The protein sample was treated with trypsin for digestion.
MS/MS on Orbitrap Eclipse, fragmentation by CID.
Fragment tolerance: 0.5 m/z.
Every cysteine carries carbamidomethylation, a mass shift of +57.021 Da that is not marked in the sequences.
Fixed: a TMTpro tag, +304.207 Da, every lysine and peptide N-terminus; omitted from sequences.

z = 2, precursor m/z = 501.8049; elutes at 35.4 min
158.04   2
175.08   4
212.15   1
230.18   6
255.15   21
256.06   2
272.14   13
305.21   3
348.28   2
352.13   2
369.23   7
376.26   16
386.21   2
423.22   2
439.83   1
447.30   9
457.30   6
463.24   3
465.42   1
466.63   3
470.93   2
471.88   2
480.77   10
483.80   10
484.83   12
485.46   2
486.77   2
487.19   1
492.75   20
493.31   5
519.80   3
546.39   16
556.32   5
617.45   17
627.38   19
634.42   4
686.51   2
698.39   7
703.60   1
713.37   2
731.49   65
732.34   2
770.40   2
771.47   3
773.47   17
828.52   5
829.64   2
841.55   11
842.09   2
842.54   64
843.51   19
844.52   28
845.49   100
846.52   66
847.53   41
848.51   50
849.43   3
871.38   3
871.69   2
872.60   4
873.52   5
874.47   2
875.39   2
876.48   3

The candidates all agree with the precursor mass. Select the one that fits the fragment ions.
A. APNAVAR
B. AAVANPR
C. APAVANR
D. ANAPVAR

B, which is AAVANPR.

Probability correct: 99%
What each peak is: 158.04 [y1-NH3]; 175.08 [y1]; 255.15 [y2-NH3]; 272.14 [y2]; 348.28 [a1]; 369.23 [y3-NH3]; 376.26 [b1]; 386.21 [y3]; 447.30 [b2]; 457.30 [y4]; 492.75 [precursor-H2O^2]; 546.39 [b3]; 556.32 [y5]; 617.45 [b4]; 627.38 [y6]; 713.37 [b5-H2O]; 731.49 [b5]; 732.34 [b5 13C]; 828.52 [b6]; 829.64 [b6 13C]